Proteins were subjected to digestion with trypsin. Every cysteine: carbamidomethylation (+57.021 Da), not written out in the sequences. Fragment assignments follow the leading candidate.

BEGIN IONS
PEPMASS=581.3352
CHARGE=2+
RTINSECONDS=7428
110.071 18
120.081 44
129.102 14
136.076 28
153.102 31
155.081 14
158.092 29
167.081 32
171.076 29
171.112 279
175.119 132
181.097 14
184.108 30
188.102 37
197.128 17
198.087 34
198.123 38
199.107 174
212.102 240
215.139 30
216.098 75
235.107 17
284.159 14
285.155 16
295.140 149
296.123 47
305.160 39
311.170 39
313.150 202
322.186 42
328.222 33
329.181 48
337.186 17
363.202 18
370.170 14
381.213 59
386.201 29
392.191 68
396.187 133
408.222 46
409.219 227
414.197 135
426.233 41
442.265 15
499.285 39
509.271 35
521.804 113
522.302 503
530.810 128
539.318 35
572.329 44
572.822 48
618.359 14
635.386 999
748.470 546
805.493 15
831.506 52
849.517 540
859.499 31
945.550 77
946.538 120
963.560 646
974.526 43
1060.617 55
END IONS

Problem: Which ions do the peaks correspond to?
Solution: immonium F at 120.08 | y1-NH3 at 158.09 | a2 at 171.11 | y1 at 175.12 | b2-H2O at 181.10 | internal PN-CO at 184.11 | internal NT-CO at 188.10 | internal TI-H2O at 197.13 | internal NT-H2O at 198.09 | b2 at 199.11 | internal PN at 212.10 | internal TI at 215.14 | internal NT at 216.10 | internal SF at 235.11 | a3 at 285.16 | b3-H2O at 295.14 | b3-NH3 at 296.12 | y2-NH3 at 305.16 | internal NTI-H2O at 311.17 | b3 at 313.15 | y2 at 322.19 | internal TIL at 328.22 | internal NTI at 329.18 | a4 at 386.20 | y3-NH3 at 392.19 | b4-H2O at 396.19 | y3 at 409.22 | b4 at 414.20 | internal PNTI at 426.23 | internal NTIL at 442.27 | b5-H2O at 509.27 | y9-H2O(2+) at 521.80 | y4 at 522.30 | y9(2+) at 530.81 | internal PNTIL at 539.32 | p-H2O(2+) at 572.33 | p-NH3(2+) at 572.82 | y5-NH3 at 618.36 | y5 at 635.39 | y6 at 748.47 | y7-H2O at 831.51 | y7 at 849.52 | y8-H2O at 945.55 | y8-NH3 at 946.54 | y8 at 963.56 | y9 at 1060.62

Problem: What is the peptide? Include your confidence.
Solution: TPNTILISFR
Reliability: 99%
Next best: nothing close

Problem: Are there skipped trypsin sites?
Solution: There are none.

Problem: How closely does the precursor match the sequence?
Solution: Taking 581.3350 as the calculated m/z, the error equals +0.4 ppm.

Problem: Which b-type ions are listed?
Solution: b2, b3 and b4.

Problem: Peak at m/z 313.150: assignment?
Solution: The peak at m/z 313.150 comes from b3, that is, the first 3 residues (TPN), charge 1+.